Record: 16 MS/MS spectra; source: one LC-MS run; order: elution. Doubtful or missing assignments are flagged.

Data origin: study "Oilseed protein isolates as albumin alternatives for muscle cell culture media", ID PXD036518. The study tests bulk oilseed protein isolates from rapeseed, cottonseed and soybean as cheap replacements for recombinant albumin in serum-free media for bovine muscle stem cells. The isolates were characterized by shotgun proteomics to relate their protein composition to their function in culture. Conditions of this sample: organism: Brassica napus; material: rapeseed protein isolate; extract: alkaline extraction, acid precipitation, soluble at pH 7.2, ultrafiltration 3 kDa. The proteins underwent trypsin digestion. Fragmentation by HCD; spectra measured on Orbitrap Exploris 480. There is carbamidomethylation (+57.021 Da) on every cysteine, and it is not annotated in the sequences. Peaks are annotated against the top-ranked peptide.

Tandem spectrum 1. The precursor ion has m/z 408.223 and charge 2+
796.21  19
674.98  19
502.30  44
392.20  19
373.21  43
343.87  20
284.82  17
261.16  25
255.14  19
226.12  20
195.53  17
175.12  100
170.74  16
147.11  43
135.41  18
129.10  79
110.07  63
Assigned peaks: -
Proposed peptide: none found

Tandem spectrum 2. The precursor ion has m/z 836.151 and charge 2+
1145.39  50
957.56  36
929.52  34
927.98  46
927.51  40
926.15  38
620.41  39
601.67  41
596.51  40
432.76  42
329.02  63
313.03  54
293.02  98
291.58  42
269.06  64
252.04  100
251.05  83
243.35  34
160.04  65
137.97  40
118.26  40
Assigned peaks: -
Proposed peptide: unknown

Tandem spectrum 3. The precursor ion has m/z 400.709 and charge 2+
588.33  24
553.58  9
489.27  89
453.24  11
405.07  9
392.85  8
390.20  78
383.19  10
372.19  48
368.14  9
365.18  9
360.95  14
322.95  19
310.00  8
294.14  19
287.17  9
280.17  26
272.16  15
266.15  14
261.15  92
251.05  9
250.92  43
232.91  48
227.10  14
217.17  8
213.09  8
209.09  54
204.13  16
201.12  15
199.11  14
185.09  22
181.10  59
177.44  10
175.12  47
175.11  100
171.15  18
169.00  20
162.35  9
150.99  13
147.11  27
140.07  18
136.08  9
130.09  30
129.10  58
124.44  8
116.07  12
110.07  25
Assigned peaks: -
Proposed peptide: not identified

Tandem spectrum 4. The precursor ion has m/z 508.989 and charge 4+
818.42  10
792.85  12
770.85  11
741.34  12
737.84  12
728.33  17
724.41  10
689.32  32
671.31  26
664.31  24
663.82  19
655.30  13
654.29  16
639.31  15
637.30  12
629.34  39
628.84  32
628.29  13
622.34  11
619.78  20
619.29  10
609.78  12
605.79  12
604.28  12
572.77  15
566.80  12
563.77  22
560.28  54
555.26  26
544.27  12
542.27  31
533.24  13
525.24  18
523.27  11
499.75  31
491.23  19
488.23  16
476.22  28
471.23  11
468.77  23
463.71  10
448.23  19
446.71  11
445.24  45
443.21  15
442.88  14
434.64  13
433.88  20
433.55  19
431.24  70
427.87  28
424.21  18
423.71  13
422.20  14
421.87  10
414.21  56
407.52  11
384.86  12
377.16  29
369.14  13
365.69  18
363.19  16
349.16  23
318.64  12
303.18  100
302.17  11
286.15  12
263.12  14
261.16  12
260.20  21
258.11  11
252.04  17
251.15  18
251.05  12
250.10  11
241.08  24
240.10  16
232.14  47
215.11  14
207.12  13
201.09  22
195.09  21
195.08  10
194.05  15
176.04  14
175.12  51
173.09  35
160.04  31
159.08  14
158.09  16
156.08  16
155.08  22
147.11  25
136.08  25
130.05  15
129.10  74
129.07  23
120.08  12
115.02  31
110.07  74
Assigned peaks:
m/z 175.12: y1
m/z 232.14: y2
m/z 303.18: y3
m/z 431.24: y4
m/z 560.28: y5
m/z 689.32: y6
m/z 471.23: y12+++
m/z 201.09: b2
m/z 258.11: b3
m/z 572.77: b11++
m/z 637.30: b12++
m/z 158.09: y1-NH3
m/z 215.11: y2-NH3
m/z 286.15: y3-NH3
m/z 414.21: y4-NH3
m/z 542.27: y5-H2O
m/z 671.31: y6-H2O
m/z 240.10: b3-H2O
m/z 377.16: b4-H2O
m/z 476.22: b5-H2O
m/z 533.24: b6-H2O
m/z 604.28: b7-H2O
m/z 741.34: b8-H2O
m/z 499.75: b10-H2O++
m/z 563.77: b11-H2O++
m/z 628.29: b12-H2O++
m/z 663.82: b13-H2O++
m/z 664.31: b13-NH3++
m/z 728.33: b14-H2O++
m/z 792.85: b15-H2O++
m/z 173.09: a2
m/z 129.07: int(AG)
m/z 195.09: int(GH)
m/z 110.07: imm H
Proposed peptide: EAGHVGAHKEQEAEEQAGR (99%)

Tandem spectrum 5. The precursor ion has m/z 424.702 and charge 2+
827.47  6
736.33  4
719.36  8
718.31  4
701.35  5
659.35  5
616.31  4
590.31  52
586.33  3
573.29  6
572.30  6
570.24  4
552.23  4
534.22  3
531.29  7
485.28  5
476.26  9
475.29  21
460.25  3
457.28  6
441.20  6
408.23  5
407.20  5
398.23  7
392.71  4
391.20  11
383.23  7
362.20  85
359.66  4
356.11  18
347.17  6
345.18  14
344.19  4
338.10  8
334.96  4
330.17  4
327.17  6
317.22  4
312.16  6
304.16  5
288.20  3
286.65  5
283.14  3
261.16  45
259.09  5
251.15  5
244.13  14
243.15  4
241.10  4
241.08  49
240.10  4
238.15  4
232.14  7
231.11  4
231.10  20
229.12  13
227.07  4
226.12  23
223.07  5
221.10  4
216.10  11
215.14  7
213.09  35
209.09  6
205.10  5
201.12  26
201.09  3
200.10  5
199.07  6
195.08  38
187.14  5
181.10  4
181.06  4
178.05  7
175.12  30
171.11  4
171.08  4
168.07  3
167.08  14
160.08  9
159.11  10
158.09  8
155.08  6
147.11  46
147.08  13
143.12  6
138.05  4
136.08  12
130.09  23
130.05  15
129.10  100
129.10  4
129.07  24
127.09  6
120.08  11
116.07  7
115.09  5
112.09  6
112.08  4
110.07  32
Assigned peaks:
m/z 147.11: y1
m/z 261.16: y2
m/z 362.20: y3
m/z 475.29: y4
m/z 238.15: y4++
m/z 590.31: y5
m/z 719.36: y6
m/z 259.09: b2
m/z 129.10: y1-H2O
m/z 130.09: y1-NH3
m/z 243.15: y2-H2O
m/z 244.13: y2-NH3
m/z 344.19: y3-H2O
m/z 345.18: y3-NH3
m/z 457.28: y4-H2O
m/z 572.30: y5-H2O
m/z 573.29: y5-NH3
m/z 286.65: y5-H2O++
m/z 701.35: y6-H2O
m/z 241.08: b2-H2O
m/z 356.11: b3-H2O
m/z 570.24: b5-H2O
m/z 231.10: a2
m/z 312.16: int(DLT-H2O)
m/z 330.17: int(DLT)
Proposed peptide: EEDLTNK (98%)

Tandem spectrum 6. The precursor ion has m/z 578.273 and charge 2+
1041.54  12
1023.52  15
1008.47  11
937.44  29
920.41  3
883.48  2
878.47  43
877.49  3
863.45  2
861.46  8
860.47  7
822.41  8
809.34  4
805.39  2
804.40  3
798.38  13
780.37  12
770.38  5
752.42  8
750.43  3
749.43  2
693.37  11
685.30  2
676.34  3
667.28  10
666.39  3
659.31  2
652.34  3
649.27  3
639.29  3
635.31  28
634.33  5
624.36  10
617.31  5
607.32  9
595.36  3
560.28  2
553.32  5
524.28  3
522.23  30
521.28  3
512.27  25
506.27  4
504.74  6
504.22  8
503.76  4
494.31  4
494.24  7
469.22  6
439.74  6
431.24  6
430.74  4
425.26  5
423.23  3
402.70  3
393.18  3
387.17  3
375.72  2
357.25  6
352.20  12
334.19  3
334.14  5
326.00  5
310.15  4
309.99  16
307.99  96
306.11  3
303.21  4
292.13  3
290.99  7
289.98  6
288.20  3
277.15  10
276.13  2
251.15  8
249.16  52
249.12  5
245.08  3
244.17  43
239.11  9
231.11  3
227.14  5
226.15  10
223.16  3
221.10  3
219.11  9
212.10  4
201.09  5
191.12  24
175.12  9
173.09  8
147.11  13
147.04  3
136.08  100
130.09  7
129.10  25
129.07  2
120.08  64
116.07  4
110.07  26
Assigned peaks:
m/z 147.11: y1
m/z 303.21: y2
m/z 693.37: y5
m/z 822.41: y6
m/z 937.44: y7
m/z 469.22: y7++
m/z 1008.47: y8
m/z 504.74: y8++
m/z 219.11: b2
m/z 334.14: b3
m/z 129.10: y1-H2O
m/z 130.09: y1-NH3
m/z 676.34: y5-NH3
m/z 804.40: y6-H2O
m/z 805.39: y6-NH3
m/z 402.70: y6-H2O++
m/z 920.41: y7-NH3
m/z 191.12: a2
m/z 120.08: imm F
Proposed peptide: FADENFERK (90%)

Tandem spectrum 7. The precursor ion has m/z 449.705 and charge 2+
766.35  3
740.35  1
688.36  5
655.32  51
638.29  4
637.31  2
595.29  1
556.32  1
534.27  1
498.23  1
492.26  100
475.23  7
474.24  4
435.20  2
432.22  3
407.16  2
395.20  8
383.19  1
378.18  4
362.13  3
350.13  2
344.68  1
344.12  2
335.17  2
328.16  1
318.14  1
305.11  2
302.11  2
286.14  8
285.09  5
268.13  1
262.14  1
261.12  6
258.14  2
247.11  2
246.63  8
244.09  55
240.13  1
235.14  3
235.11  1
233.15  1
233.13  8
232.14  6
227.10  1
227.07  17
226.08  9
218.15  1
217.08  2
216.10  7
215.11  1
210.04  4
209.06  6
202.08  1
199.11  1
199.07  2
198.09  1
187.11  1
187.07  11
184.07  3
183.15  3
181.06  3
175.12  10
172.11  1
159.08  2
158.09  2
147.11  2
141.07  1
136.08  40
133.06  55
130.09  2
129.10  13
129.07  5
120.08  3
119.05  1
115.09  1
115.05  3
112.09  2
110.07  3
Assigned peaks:
m/z 175.12: y1
m/z 232.14: y2
m/z 395.20: y3
m/z 492.26: y4
m/z 246.63: y4++
m/z 655.32: y5
m/z 328.16: y5++
m/z 244.09: b2
m/z 407.16: b3
m/z 158.09: y1-NH3
m/z 215.11: y2-NH3
m/z 378.18: y3-NH3
m/z 474.24: y4-H2O
m/z 475.23: y4-NH3
m/z 638.29: y5-NH3
m/z 766.35: y6-NH3
m/z 226.08: b2-H2O
m/z 227.07: b2-NH3
m/z 216.10: a2
m/z 233.13: int(YP-CO)
m/z 261.12: int(YP)
m/z 318.14: int(PYG)
m/z 112.09: imm R-NH3
m/z 136.08: imm Y
Proposed peptide: DQYPYGR (90%)

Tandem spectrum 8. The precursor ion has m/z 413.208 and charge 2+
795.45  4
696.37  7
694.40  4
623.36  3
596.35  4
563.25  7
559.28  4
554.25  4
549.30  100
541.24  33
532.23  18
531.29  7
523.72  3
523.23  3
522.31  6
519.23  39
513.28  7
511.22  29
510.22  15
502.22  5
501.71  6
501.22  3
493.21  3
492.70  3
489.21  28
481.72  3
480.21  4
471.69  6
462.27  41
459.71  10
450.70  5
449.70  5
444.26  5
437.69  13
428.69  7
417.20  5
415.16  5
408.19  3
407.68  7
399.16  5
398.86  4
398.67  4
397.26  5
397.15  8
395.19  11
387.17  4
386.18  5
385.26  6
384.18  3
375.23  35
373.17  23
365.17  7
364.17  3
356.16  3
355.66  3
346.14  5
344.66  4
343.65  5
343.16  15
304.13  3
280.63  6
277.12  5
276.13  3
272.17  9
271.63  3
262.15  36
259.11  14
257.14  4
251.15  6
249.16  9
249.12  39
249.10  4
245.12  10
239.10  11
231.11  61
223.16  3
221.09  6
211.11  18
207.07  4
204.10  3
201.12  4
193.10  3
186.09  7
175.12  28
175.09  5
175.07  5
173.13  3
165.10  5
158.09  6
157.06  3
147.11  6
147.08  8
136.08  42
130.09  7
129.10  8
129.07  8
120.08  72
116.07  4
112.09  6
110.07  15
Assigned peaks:
m/z 175.12: y1
m/z 262.15: y2
m/z 375.23: y3
m/z 462.27: y4
m/z 549.30: y5
m/z 696.37: y6
m/z 277.12: b2
m/z 158.09: y1-NH3
m/z 245.12: y2-NH3
m/z 444.26: y4-H2O
m/z 531.29: y5-H2O
m/z 259.11: b2-H2O
m/z 346.14: b3-H2O
m/z 249.12: a2
m/z 112.09: imm R-NH3
m/z 120.08: imm F
Proposed peptide: EFSSLSR (98%)

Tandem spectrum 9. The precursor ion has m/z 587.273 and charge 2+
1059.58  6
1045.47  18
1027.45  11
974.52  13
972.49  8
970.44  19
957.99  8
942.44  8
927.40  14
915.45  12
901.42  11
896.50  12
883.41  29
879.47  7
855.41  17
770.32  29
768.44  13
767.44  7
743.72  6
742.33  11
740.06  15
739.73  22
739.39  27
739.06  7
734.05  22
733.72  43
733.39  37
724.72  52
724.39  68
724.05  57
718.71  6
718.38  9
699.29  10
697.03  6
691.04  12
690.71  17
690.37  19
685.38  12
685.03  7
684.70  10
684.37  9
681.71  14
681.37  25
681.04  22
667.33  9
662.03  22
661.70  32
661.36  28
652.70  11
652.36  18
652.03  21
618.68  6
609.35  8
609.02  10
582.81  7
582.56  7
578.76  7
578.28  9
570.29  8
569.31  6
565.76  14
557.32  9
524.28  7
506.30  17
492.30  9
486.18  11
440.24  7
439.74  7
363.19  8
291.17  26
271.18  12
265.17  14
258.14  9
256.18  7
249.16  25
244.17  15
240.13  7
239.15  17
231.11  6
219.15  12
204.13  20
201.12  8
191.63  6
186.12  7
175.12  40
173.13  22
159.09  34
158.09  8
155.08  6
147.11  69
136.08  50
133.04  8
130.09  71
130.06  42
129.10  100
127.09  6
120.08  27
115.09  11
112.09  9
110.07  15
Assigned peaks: -
Proposed peptide: no peptide assigned

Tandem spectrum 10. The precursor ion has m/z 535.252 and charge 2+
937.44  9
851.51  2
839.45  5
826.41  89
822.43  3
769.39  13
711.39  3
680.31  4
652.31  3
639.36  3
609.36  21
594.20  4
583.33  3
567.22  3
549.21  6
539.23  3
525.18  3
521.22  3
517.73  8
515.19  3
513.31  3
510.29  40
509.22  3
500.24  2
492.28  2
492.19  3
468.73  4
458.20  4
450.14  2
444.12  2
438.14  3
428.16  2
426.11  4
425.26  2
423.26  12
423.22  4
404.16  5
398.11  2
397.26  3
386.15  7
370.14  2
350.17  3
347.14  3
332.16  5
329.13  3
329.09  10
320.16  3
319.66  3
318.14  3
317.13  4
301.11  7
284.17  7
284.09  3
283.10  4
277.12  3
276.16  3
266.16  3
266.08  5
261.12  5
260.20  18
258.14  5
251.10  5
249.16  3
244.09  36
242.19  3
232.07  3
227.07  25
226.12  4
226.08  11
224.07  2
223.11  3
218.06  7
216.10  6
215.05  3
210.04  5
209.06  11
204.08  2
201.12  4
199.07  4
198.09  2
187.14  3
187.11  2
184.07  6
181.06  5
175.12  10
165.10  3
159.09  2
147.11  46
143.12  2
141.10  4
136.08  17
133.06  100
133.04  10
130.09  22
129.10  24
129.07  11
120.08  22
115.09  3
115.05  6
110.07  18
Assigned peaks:
m/z 147.11: y1
m/z 260.20: y2
m/z 423.26: y3
m/z 510.29: y4
m/z 609.36: y5
m/z 769.39: y6
m/z 826.41: y7
m/z 244.09: b2
m/z 301.11: b3
m/z 129.10: y1-H2O
m/z 130.09: y1-NH3
m/z 242.19: y2-H2O
m/z 492.28: y4-H2O
m/z 937.44: y8-NH3
m/z 468.73: y8-H2O++
m/z 226.08: b2-H2O
m/z 227.07: b2-NH3
m/z 283.10: b3-H2O
m/z 284.09: b3-NH3
m/z 444.12: b4-NH3
m/z 216.10: a2
m/z 187.11: int(VS)
m/z 218.06: int(GC)
m/z 223.11: int(SY-CO)
m/z 251.10: int(SY)
m/z 317.13: int(GCV)
m/z 329.13: int(CVS-H2O)
m/z 332.16: int(VSY-H2O)
m/z 347.14: int(CVS)
m/z 350.17: int(VSY)
m/z 404.16: int(GCVS)
m/z 133.04: imm C(cam)
m/z 136.08: imm Y
Proposed peptide: DQGCVSYIK (99%)
Another precursor seems to contribute: ACQQWLHK/2 at m/z 535.76, with b2 232.07, y2 284.17, y3 397.26, y4 583.33, y5 711.39, y6 839.45

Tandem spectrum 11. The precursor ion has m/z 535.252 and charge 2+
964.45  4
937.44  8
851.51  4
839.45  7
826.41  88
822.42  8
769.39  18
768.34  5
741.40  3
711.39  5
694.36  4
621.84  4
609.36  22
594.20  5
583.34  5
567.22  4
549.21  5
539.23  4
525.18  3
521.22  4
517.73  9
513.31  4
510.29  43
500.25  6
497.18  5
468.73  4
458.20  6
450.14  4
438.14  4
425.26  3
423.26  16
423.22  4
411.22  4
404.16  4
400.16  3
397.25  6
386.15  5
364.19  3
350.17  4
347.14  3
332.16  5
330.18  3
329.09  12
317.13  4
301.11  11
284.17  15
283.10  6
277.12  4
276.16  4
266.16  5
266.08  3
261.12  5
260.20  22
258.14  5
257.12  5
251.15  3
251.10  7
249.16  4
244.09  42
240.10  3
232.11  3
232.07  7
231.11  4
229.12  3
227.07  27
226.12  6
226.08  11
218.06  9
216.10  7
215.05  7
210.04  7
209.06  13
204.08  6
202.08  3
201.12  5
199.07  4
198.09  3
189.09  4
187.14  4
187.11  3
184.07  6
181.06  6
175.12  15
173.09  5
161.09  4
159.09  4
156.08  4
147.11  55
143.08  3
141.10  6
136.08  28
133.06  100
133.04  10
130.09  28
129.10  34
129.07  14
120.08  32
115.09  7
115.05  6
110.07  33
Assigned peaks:
m/z 147.11: y1
m/z 260.20: y2
m/z 423.26: y3
m/z 510.29: y4
m/z 609.36: y5
m/z 769.39: y6
m/z 826.41: y7
m/z 244.09: b2
m/z 301.11: b3
m/z 129.10: y1-H2O
m/z 130.09: y1-NH3
m/z 937.44: y8-NH3
m/z 468.73: y8-H2O++
m/z 226.08: b2-H2O
m/z 227.07: b2-NH3
m/z 283.10: b3-H2O
m/z 216.10: a2
m/z 187.11: int(VS)
m/z 218.06: int(GC)
m/z 251.10: int(SY)
m/z 317.13: int(GCV)
m/z 332.16: int(VSY-H2O)
m/z 347.14: int(CVS)
m/z 350.17: int(VSY)
m/z 364.19: int(SYI)
m/z 404.16: int(GCVS)
m/z 133.04: imm C(cam)
m/z 136.08: imm Y
Proposed peptide: DQGCVSYIK (99%)
Another precursor seems to contribute: ACQQWLHK/2 at m/z 535.76, with b2 232.07, y2 284.17, y3 397.25, y4 583.34, y5 711.39, y6 839.45

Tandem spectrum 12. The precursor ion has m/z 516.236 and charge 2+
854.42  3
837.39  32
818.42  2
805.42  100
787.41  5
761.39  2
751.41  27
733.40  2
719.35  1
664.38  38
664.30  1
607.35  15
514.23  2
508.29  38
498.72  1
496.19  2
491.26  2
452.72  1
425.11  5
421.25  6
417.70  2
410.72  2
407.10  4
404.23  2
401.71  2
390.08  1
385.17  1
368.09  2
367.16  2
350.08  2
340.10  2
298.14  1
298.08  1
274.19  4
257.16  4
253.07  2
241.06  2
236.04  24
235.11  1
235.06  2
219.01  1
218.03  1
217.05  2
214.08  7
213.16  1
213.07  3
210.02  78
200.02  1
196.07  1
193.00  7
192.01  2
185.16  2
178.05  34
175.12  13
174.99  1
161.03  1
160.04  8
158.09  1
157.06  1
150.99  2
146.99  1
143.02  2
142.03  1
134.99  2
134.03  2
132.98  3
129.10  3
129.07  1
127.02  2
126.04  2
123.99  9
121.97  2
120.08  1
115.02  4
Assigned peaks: -
Proposed peptide: none found

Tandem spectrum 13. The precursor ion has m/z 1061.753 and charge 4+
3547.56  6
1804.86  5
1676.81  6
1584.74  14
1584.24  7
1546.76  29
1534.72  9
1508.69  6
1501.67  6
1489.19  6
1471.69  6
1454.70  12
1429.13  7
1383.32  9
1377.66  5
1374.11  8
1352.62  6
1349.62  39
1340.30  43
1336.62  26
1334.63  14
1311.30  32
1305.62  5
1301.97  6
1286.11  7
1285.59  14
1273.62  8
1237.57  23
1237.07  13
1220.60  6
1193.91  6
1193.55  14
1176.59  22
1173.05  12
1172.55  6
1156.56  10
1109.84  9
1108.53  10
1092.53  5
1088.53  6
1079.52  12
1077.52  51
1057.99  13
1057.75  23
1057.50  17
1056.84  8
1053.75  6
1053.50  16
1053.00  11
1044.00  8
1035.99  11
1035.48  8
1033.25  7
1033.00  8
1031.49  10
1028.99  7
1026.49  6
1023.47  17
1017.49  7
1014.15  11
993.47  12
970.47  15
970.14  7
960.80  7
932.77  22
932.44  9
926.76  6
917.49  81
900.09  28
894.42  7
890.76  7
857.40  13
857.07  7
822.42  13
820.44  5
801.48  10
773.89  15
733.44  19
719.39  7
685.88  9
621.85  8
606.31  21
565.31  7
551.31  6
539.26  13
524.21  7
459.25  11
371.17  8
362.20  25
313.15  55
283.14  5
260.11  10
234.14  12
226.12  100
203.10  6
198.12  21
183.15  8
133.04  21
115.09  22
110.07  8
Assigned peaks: -
Proposed peptide: none found

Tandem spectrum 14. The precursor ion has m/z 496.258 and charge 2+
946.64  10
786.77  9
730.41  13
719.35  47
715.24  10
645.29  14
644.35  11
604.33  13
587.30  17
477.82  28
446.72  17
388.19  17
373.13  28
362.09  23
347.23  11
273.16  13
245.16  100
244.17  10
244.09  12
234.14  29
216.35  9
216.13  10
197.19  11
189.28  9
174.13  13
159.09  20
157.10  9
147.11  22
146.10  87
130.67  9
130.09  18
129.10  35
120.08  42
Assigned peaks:
m/z 147.11: y1
m/z 234.14: y2
m/z 347.23: y3
m/z 719.35: y6
m/z 216.13: b2
m/z 273.16: b3
m/z 645.29: b6
m/z 129.10: y1-H2O
m/z 130.09: y1-NH3
m/z 245.16: a3
m/z 373.13: int(ENE)
Proposed peptide: KSGENEISK (70%); or anything else (30%)

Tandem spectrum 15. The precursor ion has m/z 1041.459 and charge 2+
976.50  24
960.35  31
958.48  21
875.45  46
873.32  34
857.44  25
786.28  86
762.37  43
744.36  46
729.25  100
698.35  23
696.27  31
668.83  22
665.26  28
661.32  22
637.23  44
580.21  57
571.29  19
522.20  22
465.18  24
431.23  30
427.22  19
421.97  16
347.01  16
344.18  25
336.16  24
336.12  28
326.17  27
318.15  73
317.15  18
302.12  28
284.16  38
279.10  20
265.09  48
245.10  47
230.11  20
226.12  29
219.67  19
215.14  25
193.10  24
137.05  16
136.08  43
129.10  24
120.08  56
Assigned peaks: -
Proposed peptide: unknown

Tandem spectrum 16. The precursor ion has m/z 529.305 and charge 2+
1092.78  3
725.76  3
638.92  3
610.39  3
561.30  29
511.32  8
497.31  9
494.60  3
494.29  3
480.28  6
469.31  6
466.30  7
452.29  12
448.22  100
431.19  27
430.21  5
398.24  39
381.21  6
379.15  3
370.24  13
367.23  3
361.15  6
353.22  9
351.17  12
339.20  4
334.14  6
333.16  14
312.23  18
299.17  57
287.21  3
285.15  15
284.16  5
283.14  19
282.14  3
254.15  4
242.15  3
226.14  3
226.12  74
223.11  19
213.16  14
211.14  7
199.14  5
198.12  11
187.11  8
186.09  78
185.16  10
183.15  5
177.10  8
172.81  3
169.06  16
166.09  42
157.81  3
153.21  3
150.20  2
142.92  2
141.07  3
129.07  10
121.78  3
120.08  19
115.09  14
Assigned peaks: -
Proposed peptide: not identified